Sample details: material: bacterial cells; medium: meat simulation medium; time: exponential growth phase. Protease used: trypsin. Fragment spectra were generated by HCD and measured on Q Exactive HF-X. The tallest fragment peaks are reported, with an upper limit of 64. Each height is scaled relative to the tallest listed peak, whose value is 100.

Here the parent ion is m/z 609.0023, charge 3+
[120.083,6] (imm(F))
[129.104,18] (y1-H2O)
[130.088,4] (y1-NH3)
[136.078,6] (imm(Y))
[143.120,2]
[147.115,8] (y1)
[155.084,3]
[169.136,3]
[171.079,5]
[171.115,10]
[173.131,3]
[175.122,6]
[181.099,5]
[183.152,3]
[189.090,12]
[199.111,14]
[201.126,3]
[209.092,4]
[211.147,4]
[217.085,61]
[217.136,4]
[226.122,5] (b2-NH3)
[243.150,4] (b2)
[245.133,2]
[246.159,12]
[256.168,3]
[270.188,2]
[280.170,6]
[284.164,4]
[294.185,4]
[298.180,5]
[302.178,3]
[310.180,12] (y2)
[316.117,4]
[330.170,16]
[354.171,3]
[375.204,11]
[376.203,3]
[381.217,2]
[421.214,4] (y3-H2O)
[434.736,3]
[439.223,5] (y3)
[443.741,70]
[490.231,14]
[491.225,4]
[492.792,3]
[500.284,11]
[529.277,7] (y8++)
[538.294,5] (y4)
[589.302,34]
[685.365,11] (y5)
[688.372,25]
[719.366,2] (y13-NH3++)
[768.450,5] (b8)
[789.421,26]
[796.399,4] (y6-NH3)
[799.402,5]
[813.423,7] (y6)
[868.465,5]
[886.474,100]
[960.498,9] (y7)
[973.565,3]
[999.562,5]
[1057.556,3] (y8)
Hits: {"NKKPVGSGPFQFVEYK": "high, 99%"}
Modified residues: none
Chemical formula: C86H129N21O23
Monoisotopic mass: 1823.9570 Da
Mass error: +15.4 ppm
Backbone bonds with an ion: 9 of 15
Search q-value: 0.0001
Order not shown by the fragments: N1-K2, K3-G8
Likely interfering peptide: TDLPTVVDEAR, charge 2, m/z 608.32; its peaks: y1 175.122, b2 217.085, y2 246.159, b3 330.170, y3 375.204, y4 490.231, y5 589.302, y6 688.372, y7 789.421, y8 886.474, y9 999.562